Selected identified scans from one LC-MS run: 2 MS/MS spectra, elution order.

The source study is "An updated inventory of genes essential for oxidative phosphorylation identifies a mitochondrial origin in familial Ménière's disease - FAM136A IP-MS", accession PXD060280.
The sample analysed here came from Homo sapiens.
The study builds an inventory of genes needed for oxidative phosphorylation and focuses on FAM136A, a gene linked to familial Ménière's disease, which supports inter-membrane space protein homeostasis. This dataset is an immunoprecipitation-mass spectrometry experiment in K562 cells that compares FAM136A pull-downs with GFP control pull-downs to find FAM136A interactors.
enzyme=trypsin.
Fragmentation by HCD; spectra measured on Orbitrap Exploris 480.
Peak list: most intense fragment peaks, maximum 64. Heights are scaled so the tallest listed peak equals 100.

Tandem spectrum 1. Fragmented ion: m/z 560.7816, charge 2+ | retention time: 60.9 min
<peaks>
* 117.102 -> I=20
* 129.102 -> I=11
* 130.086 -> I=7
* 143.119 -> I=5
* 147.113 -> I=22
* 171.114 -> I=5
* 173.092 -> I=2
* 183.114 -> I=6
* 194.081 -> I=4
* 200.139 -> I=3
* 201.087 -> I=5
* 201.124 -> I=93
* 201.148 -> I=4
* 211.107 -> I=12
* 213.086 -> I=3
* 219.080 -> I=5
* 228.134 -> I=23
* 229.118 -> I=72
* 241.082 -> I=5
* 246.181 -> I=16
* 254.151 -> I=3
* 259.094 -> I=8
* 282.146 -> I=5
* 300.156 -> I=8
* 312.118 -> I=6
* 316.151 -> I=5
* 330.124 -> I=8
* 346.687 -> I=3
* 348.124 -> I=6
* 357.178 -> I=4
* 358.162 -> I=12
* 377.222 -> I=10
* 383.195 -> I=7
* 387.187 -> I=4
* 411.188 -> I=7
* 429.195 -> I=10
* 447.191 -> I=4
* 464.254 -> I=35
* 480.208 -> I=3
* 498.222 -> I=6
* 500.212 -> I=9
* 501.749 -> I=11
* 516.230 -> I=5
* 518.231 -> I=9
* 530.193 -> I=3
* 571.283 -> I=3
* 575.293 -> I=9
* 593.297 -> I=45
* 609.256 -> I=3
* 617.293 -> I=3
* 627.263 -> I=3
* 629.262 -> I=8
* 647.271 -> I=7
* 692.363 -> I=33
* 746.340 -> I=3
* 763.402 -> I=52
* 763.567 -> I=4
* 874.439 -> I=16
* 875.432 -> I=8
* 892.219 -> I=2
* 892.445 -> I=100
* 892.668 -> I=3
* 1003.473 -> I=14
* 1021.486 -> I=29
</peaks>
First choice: VQ(+0.98)EAVESMVK
Estimated confidence: 99%
From protein: Protein FAM136A (FAM136A, Q96C01) | Organism: Homo sapiens
Ions assigned: 129.102 [y1-H2O+], 130.086 [y1-NH3+], 143.119 [internal-AV-CO], 147.113 [y1+], 171.114 [internal-AV], 173.092 [internal-EA-CO], 201.087 [internal-EA], 201.124 [a2+], 211.107 [b2-H2O+], 219.080 [internal-SM], 229.118 [b2+], 241.082 [internal-Q(+0.98)E-H2O], 246.181 [y2+], 259.094 [internal-Q(+0.98)E], 282.146 [internal-EAV-H2O], 300.156 [internal-EAV], 316.151 [internal-VES], 346.687 [y6++], 348.124 [internal-ESM], 358.162 [b3+], 377.222 [y3+], 387.187 [internal-AVES], 411.188 [b4-H2O+], 429.195 [b4+], 447.191 [internal-VESM], 464.254 [y4+], 575.293 [y5-H2O+], 593.297 [y5+], 692.363 [y6+], 763.402 [y7+], 874.439 [y8-H2O+], 892.445 [y8+], 1003.473 [y9-H2O+], 1021.486 [y9+]

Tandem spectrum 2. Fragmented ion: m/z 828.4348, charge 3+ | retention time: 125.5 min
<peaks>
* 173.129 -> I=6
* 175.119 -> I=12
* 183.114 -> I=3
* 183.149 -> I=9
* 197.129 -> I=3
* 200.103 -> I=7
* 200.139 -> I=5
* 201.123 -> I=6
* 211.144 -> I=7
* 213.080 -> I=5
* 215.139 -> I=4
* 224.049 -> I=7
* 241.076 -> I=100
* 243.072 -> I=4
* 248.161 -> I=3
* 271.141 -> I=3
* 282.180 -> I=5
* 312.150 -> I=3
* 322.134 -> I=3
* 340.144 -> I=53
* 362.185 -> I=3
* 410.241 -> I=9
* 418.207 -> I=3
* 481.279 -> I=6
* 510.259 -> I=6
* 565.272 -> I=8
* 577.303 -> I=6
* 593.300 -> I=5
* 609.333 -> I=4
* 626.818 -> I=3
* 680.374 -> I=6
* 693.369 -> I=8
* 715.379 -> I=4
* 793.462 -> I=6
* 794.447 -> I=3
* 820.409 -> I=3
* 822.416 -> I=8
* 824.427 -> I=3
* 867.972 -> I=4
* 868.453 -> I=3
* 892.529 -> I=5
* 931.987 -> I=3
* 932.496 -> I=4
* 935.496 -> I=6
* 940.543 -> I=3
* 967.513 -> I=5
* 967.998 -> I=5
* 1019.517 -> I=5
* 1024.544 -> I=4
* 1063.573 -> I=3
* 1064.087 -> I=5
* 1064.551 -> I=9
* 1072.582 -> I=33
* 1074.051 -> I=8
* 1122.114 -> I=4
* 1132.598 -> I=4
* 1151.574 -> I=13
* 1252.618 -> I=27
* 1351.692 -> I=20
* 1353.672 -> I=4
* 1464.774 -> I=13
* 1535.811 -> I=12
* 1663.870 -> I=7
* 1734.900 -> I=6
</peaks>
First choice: CHVPLAQAQALVTSELEKFQDR
Estimated confidence: 90%
From protein: Protein FAM136A (FAM136A, Q96C01) | Organism: Homo sapiens
Ions assigned: 173.129 [internal-VT-CO], 175.119 [y1+], 183.114 [internal-VT-H2O], 183.149 [internal-PL-CO], 197.129 [internal-VP], 200.103 [internal-AQ], 201.123 [internal-VT], 211.144 [internal-PL], 213.080 [a2+], 241.076 [b2+], 271.141 [internal-AQA], 282.180 [internal-PLA], 312.150 [a3+], 322.134 [b3-H2O+], 340.144 [b3+], 410.241 [internal-PLAQ], 418.207 [y3+], 481.279 [internal-PLAQA], 510.259 [b10++], 565.272 [y4+], 609.333 [internal-PLAQAQ], 626.818 [y10++], 693.369 [y5+], 820.409 [b8+], 822.416 [y6+], 867.972 [y15++], 931.987 [y16++], 932.496 [y16++ 13C], 935.496 [y7+], 967.513 [y17++], 1019.517 [b10+], 1024.544 [b19-H2O++], 1063.573 [y19-H2O++], 1064.551 [y8+], 1072.582 [y19++], 1122.114 [y20++], 1132.598 [b11+], 1151.574 [y9+], 1252.618 [y10+], 1351.692 [y11+], 1464.774 [y12+], 1535.811 [y13+], 1663.870 [y14+], 1734.900 [y15+]